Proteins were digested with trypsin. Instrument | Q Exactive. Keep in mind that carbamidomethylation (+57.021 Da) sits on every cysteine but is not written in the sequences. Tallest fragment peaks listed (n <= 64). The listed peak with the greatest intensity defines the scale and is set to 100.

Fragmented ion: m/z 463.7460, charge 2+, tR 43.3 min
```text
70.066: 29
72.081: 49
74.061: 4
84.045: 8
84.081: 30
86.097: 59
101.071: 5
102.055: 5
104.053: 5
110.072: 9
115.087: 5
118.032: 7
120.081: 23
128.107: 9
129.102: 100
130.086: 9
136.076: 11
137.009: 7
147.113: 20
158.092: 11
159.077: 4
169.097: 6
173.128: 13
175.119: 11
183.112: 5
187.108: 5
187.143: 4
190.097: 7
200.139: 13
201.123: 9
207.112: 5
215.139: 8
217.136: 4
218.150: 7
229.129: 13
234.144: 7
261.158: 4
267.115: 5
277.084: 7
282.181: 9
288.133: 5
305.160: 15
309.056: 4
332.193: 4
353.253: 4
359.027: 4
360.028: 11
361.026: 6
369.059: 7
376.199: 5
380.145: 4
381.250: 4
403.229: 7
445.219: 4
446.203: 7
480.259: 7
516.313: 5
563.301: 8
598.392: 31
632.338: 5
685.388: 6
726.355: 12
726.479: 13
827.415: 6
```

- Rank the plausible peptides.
  VTYSEISK
Confidence: 0.99
Other possibilities: -

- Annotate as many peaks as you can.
  y(1)-H2O+ (129.102) | L/I immonium (86.097) | V immonium (72.081) | K-NH3 immonium (84.081) | y(1)+ (147.113) | a(2)+ (173.128) | Y immonium (136.076) | y(1)-NH3+ (130.086) | b(2)+ (201.123) | E-H2O immonium (84.045) | y(5)+ (563.301) | y(2)+ (234.144) | y(7)+ (827.415) | b(2)-H2O+ (183.112) | E immonium (102.055) | YSE internal (380.145) | T immonium (74.061)

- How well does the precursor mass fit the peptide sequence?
  Calculated m/z: 463.7451; error: +1.9 ppm.